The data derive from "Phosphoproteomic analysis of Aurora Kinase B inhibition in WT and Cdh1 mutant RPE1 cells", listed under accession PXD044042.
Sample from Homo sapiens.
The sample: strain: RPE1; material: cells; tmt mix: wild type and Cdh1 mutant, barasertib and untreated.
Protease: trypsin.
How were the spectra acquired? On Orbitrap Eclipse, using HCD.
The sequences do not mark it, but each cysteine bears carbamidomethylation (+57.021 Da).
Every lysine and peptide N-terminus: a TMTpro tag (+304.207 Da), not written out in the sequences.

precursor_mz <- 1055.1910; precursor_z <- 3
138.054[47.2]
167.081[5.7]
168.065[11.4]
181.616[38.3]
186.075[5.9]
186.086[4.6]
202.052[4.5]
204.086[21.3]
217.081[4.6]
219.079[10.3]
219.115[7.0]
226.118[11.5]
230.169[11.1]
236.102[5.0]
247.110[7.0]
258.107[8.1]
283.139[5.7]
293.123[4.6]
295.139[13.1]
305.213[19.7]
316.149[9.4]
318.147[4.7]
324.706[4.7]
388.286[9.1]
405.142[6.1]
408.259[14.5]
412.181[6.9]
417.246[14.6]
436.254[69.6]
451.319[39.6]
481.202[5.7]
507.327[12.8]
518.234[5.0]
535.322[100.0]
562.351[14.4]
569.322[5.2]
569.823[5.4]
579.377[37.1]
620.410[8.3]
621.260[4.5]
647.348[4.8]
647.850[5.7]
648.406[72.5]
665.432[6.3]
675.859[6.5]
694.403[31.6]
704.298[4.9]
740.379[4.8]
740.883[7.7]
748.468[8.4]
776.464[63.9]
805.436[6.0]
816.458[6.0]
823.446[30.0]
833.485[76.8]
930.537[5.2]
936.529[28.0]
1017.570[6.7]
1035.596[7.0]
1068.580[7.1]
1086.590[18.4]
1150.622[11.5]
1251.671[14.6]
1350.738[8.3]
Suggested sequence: MVIQGPSS(+79.97)PQGEAM(+15.99)VTDVLEDQK (95%)
Modified residues: phosphorylation on S8 and oxidation on M14; Chemical formula: C119[13C]14H222N29[15N]4O48PS2; Cleavages seen: 16 of 22; From protein: TP53-binding protein 1 (TP53BP1, Q12888); Taxon: Homo sapiens; Order not fixed by the main ion series: S8-M14
Assigned peaks: 186.086: internal QG; 217.081: internal TD; 219.079: internal AM(+15.99); 219.115: internal M(+15.99)V-CO; 226.118: internal PQ; 247.110: internal M(+15.99)V; 258.107: internal GEA; 283.139: internal QGP; 305.213: whole tag; 316.149: internal VTD; 318.147: internal AM(+15.99)V; 405.142: internal GEAM(+15.99); 408.259: a1; 412.181: internal PQGE; 436.254: b1; 451.319: y1; 507.327: a2; 535.322: b2; 562.351: y2-NH3; 579.377: y2; 620.410: a3; 648.406: b3; 694.403: y3; 740.379: y10-H2O++; 740.883: y10-NH3++; 748.468: a4; 776.464: b4; 805.436: y4-H2O; 816.458: b5-NH3; 823.446: y4; 833.485: b5; 930.537: b6; 936.529: y5; 1017.570: b7; 1035.596: y6; 1086.590: b8-H3PO4; 1150.622: y7; 1251.671: y8; 1350.738: y9